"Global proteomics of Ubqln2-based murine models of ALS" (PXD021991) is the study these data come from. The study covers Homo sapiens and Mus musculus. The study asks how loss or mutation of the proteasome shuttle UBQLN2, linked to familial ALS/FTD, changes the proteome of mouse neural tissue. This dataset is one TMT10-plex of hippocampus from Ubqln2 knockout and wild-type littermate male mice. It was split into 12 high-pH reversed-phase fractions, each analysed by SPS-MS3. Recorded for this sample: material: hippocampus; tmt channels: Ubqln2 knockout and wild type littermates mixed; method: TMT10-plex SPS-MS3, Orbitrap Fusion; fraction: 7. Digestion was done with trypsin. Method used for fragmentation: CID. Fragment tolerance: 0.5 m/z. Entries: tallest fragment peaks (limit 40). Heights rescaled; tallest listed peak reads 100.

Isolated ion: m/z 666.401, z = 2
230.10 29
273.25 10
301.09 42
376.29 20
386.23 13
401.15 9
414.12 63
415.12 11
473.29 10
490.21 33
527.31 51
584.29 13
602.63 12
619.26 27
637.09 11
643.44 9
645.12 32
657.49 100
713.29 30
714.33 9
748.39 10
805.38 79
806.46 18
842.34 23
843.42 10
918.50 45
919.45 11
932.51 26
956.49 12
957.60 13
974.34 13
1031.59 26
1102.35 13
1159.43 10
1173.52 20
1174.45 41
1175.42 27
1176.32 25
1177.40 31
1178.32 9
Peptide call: (+229.16)-ALLGEENK(+229.16) (99%)
Modifications: a TMT 6/10/11-plex tag on the N-terminus and a TMT 6/10/11-plex tag on K8
Molecular formula: C53[13C]8H104N12[15N]2O18
Calculated monoisotopic mass: 1330.7862 Da
Share of listed intensity explained: 67%
Cleavage: one end was not made by the enzyme
Order not fixed by the main ion series: none
Matched peaks: 376.29 [y1], 490.21 [y2], 619.26 [y3], 748.39 [y4], 805.38 [y5], 918.50 [y6], 1031.59 [y7], 301.09 [b1], 414.12 [b2], 527.31 [b3], 584.29 [b4], 713.29 [b5], 842.34 [b6], 956.49 [b7], 473.29 [y2-NH3], 273.25 [a1], 386.23 [a2], 657.49 [p-H2O++], 415.12 [b2 isotope], 714.33 [b5 isotope], 806.46 [y5 isotope], 843.42 [b6 isotope], 919.45 [y6 isotope]